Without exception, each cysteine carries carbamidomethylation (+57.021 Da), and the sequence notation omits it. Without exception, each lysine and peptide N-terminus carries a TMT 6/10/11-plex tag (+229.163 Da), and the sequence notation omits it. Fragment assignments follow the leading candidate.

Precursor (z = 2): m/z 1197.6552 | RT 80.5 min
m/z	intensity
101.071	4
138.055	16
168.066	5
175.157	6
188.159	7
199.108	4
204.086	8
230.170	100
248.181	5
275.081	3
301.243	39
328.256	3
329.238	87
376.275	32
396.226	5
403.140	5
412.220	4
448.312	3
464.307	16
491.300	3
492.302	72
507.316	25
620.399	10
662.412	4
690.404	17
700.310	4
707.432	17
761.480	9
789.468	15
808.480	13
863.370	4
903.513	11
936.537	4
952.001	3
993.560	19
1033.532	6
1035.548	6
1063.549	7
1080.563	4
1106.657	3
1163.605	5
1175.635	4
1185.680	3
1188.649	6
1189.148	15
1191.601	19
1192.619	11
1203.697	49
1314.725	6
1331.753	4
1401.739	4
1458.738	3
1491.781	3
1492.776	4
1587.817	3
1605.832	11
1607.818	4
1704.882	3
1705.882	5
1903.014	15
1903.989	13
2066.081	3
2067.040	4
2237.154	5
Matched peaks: 376.275 = y1 +K, 507.316 = y2 +M, 620.399 = y3 +L, 707.432 = y4 +S, 808.480 = y5 +T, 936.537 = y6 +Q, 993.560 = y7 +G, 1203.697 = y9 +PL, 1331.753 = y10 +Q, 1491.781 = y11 +C, 1605.832 = y12 +N, 1704.882 = y13 +V, 952.001 = y15++ +PT, 1033.532 = y16++ +Y, 329.238 = b1 +V, 492.302 = b2 +Y, 690.404 = b4 +PT, 789.468 = b5 +V, 903.513 = b6 +N, 1063.549 = b7 +C, 1191.601 = b8 +Q, 1401.739 = b10 +PL, 1185.680 = y9-H2O, 1314.725 = y10-NH3, 1587.817 = y12-H2O, 301.243 = a1, 464.307 = a2, 662.412 = a4, 761.480 = a5, 1035.548 = a7, 1163.605 = a8, 1188.649 = prec-H2O++, 199.108 = PT internal, 275.081 = NC internal, 396.226 = QPLG internal, 403.140 = NCQ internal, 412.220 = PTVN internal, 700.310 = PTVNCQ internal, 101.071 = immonium Q, 230.170 = whole tag, 1189.148 = prec-H2O++ isotope, 1492.776 = y11 isotope, 1705.882 = y13 isotope
Candidate: VYPTVNCQPLGQTSLMK
Reliability: confident, 99%
Also possible: none found
Precursor neutral mass: 2393.296 Da
Order not shown by the fragments: P3-T4, P9-L10

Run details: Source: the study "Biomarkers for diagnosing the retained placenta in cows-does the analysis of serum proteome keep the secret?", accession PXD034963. The sample under study is from Bos taurus. The sample: material: serum; time: 12-24 h after calving; mixed groups: retained placenta and physiologic puerperium samples plus pooled internal standard. Proteolysis was carried out with trypsin. The measurements were made on Q Exactive.